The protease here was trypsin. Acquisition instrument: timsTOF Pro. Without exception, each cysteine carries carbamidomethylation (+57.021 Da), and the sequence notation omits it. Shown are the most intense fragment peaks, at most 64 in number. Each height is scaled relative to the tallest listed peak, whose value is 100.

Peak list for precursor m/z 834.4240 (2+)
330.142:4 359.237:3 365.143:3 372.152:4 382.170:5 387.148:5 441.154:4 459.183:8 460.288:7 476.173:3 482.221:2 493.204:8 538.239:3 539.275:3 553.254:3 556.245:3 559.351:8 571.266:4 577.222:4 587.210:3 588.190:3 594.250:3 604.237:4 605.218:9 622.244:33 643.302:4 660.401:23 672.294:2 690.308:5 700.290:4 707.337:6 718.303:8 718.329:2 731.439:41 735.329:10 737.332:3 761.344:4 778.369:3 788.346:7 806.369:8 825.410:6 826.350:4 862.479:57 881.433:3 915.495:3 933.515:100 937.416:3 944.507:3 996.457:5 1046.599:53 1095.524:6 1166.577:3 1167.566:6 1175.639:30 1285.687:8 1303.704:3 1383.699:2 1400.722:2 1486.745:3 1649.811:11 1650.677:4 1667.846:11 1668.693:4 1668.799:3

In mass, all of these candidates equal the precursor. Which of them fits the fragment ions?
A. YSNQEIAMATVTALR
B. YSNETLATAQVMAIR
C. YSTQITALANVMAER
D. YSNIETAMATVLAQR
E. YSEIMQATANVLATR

Choice A (YSNQEIAMATVTALR).

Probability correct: 0.99
Labelled peaks:
ion	m/z
y3	359.237
y4	460.288
y5	559.351
y6	660.401
y7	731.439
y8	862.479
y9	933.515
y10	1046.599
y11	1175.639
y12	1303.704
b3	365.143
b4	493.204
b5	622.244
b6	735.329
b7	806.369
b8	937.416
y9-H2O	915.495
y12-H2O	1285.687
y13-NH3	1400.722
y14-H2O	1486.745
b4-NH3	476.173
b5-H2O	604.237
b5-NH3	605.218
b6-NH3	718.303
b7-H2O	788.346
a5	594.250
a6	707.337
a7	778.369
precursor-H2O++	825.410
precursor	1667.846
int(SNQ)	330.142
int(NQE)	372.152
int(SNQE)	459.183
Probably co-isolated: EADAIAVDGGEVYTAGK/2 at m/z 833.40, with b4 387.148, y9 881.433, y10 996.457, y11 1095.524